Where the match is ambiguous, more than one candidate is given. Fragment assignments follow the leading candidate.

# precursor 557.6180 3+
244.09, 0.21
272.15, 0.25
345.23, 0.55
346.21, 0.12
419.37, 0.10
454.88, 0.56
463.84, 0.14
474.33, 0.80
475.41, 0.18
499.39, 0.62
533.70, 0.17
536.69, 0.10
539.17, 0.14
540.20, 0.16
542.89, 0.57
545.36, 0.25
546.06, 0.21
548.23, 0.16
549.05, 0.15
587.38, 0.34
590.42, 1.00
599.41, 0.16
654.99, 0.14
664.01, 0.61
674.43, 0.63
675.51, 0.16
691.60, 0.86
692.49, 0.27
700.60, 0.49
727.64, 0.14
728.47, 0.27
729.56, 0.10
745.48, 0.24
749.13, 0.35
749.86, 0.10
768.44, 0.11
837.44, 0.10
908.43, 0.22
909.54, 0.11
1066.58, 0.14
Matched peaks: 345.23 y3 +GIR; 474.33 y4 +E; 587.38 y5 +I; 674.43 y6 +S; 745.48 y7 +A; 1066.58 y10 +YSA; 700.60 y13++ +FEG; 272.15 b2 +[Carbamidomethyl]-TI; 548.23 b4 +FE; 768.44 b6 +GY; 463.84 b8++ +SA; 499.39 b9++ +A; 542.89 b10++ +S; 599.41 b11++ +I; 664.01 b12++ +E; 749.13 b14++ +GI; 837.44 b7-H2O; 908.43 b8-H2O; 454.88 b8-H2O++; 590.42 b11-H2O++; 654.99 b12-H2O++; 244.09 a2; 419.37 b7-H2O++ or b3; 533.70 y10++ or b10-H2O++; 475.41 y4 isotope; 675.51 y6 isotope; 909.54 b8-H2O isotope
Best candidate: [Carbamidomethyl]-TIFEGYSAASIEGIR, 40%
Measured neutral mass: 1669.832 Da

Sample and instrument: The biological material was derived from Mycobacterium tuberculosis variant bovis BCG. Recorded for this sample: strain: BCG; material: membrane vesicles; extract: SDS-PAGE in-gel tryptic digest. The proteins had been digested by trypsin. Acquisition instrument: LTQ Orbitrap Velos Pro. Expect fragment mass errors of up to 0.5 m/z.